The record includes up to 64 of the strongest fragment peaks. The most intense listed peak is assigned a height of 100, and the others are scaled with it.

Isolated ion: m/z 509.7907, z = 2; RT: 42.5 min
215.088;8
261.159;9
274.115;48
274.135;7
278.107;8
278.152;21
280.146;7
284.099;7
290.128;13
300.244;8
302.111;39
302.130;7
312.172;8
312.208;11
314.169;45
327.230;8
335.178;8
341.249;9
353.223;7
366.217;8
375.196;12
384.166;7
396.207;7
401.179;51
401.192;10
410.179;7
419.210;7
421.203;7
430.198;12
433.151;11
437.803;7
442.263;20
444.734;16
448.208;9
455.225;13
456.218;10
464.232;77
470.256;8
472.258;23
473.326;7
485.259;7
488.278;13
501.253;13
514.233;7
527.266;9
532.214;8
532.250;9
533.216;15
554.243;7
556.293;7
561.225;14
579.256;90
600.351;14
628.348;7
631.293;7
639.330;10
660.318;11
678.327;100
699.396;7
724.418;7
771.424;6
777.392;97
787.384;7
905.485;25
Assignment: IKVVDWMK, probability 98%
Mods: none
Cleavages seen: 6 of 7
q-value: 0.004
Precursor neutral mass: 1017.567 Da
Stretches of unproven order: M7-K8
Peaks accounted for:
| m/z | ion |
|---|---|
| 274.115 | internal DW-28 |
| 278.152 | y2 |
| 290.128 | y4^2+ |
| 302.111 | internal DW |
| 314.169 | internal VVD |
| 341.249 | b3 |
| 401.179 | internal VDW |
| 433.151 | internal DWM |
| 442.263 | internal KVVD |
| 444.734 | y7-17^2+ |
| 464.232 | y3 |
| 579.256 | y4 |
| 660.318 | y5-18 |
| 678.327 | y5 |
| 777.392 | y6 |
| 905.485 | y7 |

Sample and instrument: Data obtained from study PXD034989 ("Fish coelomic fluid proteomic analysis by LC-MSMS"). Proteolytic enzyme: trypsin. Source instrument: timsTOF Pro.